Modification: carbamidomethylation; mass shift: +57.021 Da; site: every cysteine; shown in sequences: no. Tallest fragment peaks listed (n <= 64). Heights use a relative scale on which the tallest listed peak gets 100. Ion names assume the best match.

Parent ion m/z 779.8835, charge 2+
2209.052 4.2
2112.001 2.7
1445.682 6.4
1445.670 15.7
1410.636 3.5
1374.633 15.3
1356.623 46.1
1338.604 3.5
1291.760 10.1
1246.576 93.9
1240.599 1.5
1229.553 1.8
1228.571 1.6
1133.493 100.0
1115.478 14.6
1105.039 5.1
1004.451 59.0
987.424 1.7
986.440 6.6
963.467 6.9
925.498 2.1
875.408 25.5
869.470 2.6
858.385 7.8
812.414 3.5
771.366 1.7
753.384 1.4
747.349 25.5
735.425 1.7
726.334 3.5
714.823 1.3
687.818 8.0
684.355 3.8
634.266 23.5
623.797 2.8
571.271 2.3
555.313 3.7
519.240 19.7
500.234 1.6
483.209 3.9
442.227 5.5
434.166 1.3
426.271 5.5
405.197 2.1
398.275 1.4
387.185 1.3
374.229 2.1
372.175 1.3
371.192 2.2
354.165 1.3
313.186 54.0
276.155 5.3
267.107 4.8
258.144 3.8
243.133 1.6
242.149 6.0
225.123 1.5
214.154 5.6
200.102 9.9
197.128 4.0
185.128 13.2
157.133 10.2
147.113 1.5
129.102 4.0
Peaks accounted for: 129.102: y1-H2O; 147.113: y1; 157.133: a2; 185.128: b2; 200.102: int. AQ; 214.154: int. QL-CO; 225.123: int. LE-H2O; 242.149: int. QL; 243.133: int. LE; 258.144: y2-H2O; 276.155: y2; 313.186: b3; 354.165: int. LEE-H2O; 371.192: int. QLE; 372.175: int. LEE; 387.185: y3-H2O; 398.275: a4; 405.197: y3; 426.271: b4; 442.227: int. AQLE; 500.234: int. QLEE; 519.240: y4; 555.313: b5; 623.797: y10^2; 634.266: y5; 684.355: b6; 687.818: y11^2; 714.823: y12-NH3^2; 747.349: y6; 771.366: precursor-NH3^2; 812.414: b7; 858.385: y7-NH3; 875.408: y7; 925.498: b8; 986.440: y8-H2O; 987.424: y8-NH3; 1004.451: y8; 1115.478: y9-H2O; 1133.493: y9; 1228.571: y10-H2O; 1229.553: y10-NH3; 1246.576: y10; 1356.623: y11-H2O; 1374.633: y11; 1445.670: y12
Candidate peptides: {"IAQLEEQLDNET[Formyl]K": 0.90}
Modifications: formylation on T12; Calculated mass: 1557.7522 Da; Mass error: +0.1 ppm; Explained intensity: 90%; Backbone bonds with an ion: 12 of 12; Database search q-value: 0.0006; Organism: Mus musculus; Measured neutral mass: 1557.752 Da

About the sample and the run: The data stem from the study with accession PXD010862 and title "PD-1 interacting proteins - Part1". The origin of the sample is Mus musculus. The study identifies proteins interacting with the coinhibitory receptor PD-1 in primary mouse CD4+ effector T cells by affinity purification of endogenously Twin-Strep-tagged PD-1 followed by mass spectrometry. Cells from PD-1-OST knock-in mice and from wild-type control mice were left unstimulated or treated with pervanadate for 2, 5 or 15 min, in three independent biological replicates. enzyme=trypsin. The data come from Orbitrap Fusion Lumos. These are deconvoluted peaks, so an ion of higher charge, the precursor included, can appear at its 1+ m/z.